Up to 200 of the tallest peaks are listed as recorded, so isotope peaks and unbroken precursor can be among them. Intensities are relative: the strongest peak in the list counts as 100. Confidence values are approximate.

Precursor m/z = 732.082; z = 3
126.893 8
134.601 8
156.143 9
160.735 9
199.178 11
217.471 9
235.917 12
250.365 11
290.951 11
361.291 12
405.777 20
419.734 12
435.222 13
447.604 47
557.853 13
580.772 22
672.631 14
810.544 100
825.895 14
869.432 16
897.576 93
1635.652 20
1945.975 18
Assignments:
* 810.544 = y7
* 405.777 = y7^2+
* 897.576 = y8
* 869.432 = b8
Possible identities:
1. NPDTISQISDLLSPLIQLVK [0.60]
2. something else [0.40]
Neutral mass: 2193.224 Da

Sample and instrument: This sample is of Arabidopsis thaliana origin. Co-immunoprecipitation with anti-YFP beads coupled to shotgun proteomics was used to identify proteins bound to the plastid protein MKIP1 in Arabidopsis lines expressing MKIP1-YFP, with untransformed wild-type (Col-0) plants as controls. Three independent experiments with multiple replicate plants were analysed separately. Sample details: strain: Col-0; extract: anti-YFP co-immunoprecipitate. Enzymatic digestion was performed using trypsin. These spectra were measured on Q Exactive. Note that fragments of known charge are reported as if singly charged.